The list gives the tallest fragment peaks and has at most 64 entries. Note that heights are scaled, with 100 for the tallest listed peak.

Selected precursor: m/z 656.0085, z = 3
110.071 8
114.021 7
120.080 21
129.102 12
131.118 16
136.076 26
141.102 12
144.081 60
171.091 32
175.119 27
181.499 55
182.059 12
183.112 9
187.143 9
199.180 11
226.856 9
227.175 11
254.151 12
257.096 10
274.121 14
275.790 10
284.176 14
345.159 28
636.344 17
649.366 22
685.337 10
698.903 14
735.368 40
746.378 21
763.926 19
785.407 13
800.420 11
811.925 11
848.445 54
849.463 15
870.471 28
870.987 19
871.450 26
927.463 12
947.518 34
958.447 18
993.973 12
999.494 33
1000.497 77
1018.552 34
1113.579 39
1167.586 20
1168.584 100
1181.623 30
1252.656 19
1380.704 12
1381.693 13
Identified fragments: 175.119 -> y1, 735.368 -> y6, 848.445 -> y7, 947.518 -> y8, 1018.552 -> y9, 1181.623 -> y10, 1252.656 -> y11, 1380.704 -> y12, 274.121 -> b2, 345.159 -> b3, 785.407 -> b7, 746.378 -> y13-NH3(2+), 136.076 -> Imm-Y
Best match: LC(+57.02)AIQQAYAVLSDETKR - confident, 99%
Explained intensity: 29%
Bond coverage: 10 of 16
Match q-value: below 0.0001
Protein: DnaJ domain-containing protein (TGME49_244350, S8F426)
Protein positions: 109-125
Organism: Toxoplasma gondii

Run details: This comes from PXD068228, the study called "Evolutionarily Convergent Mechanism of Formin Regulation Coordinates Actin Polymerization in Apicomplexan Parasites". The biological source of the sample is Toxoplasma gondii ME49. Experimental condition: strain: ME49; extract: in-gel tryptic digest. Proteolytic enzyme: trypsin. Data acquired on Orbitrap Eclipse.